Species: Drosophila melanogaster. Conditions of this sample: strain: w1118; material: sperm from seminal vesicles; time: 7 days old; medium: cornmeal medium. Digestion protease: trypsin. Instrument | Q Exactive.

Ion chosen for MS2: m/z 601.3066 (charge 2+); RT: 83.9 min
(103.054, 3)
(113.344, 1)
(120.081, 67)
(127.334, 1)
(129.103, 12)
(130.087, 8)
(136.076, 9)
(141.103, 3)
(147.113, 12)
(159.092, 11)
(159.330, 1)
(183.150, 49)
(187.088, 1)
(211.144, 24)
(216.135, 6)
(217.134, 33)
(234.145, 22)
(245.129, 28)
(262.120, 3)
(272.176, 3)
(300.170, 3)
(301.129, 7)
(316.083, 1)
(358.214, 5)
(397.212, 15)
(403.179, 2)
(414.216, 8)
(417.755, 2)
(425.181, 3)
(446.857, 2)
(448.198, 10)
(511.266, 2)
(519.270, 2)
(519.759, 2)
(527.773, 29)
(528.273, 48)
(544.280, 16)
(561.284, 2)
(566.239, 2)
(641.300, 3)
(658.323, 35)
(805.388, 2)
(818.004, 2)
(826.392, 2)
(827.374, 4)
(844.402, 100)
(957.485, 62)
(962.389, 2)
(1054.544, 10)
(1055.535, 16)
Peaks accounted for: {"120.081": "imm F", "129.103": "y1-H2O", "130.087": "y1-NH3", "136.076": "imm Y", "147.113": "y1", "159.092": "imm W", "183.150": "internal PL-CO", "211.144": "internal PL", "216.135": "y2-H2O", "217.134": "a2", "234.145": "y2", "245.129": "b2", "262.120": "internal NF", "272.176": "internal LW-CO", "300.170": "internal LW", "301.129": "internal WN", "358.214": "b3", "397.212": "y3", "414.216": "internal LWN", "425.181": "internal NFY", "448.198": "internal WNF", "511.266": "internal PLWN", "527.773": "y8^2", "544.280": "y4", "561.284": "internal LWNF", "826.392": "y6-H2O", "827.374": "y6-NH3", "844.402": "y6", "957.485": "y7", "1054.544": "y8"}
Match: FPLWNFYSK
Probability: 0.99
Modifications: none
Mass error: +1.6 ppm
Bond coverage: 7 of 8
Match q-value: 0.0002
From protein: Cytosol aminopeptidase (S-Lap1, Q9VSM6)
Position in protein: 461-469
Species: Drosophila melanogaster
Neutral mass: 1200.599 Da
Order taken from the database: W4-N5